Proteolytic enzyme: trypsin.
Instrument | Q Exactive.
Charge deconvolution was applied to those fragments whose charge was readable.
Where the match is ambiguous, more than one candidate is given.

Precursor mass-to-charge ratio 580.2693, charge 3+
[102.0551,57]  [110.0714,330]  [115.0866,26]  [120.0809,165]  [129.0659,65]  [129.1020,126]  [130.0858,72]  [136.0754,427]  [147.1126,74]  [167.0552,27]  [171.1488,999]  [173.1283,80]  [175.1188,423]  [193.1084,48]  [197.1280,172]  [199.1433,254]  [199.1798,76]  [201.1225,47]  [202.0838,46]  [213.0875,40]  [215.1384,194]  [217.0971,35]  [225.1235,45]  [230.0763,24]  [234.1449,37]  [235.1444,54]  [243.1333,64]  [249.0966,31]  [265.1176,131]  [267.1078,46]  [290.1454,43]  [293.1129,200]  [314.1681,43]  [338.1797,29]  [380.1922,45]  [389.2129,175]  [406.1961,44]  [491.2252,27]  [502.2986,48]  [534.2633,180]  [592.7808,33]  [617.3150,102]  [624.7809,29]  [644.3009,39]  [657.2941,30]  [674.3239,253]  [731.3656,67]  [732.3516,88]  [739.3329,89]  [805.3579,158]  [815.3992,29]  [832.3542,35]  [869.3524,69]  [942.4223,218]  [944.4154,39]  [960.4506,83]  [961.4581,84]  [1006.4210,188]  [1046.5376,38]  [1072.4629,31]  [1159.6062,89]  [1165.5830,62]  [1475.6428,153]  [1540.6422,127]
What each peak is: 175.1188 -> y(1)+ +R; 290.1454 -> y(2)+ +D; 534.2633 -> y(4)+ +PF; 869.3524 -> y(7)+ +MGM[Oxidation]; 1006.4210 -> y(8)+ +H; 624.7809 -> y(10)++ +LE; 1540.6422 -> y(12)+ +YE; 199.1433 -> b(2)+ +VV; 674.3239 -> y(6)-CH4SO+; 805.3579 -> y(7)-CH4SO+; 942.4223 -> y(8)-CH4SO+; 592.7808 -> y(10)-CH4SO++; 171.1488 -> a(2)+; 215.1384 -> EL-CO internal; 225.1235 -> EL-H2O internal; 243.1333 -> EL internal; 249.0966 -> EH-H2O internal; 265.1176 -> YE-CO internal; 267.1078 -> EH internal; 293.1129 -> YE internal; 380.1922 -> LEH internal; 406.1961 -> YEL internal; 102.0551 -> immonium E; 110.0714 -> immonium H; 120.0809 -> immonium F; 136.0754 -> immonium Y
Peptide call: VVYELEHMGM[Oxidation]PFDR
ID confidence: favoured
Not ruled out: VVYELEHM[Oxidation]GMPFDR (outside chance)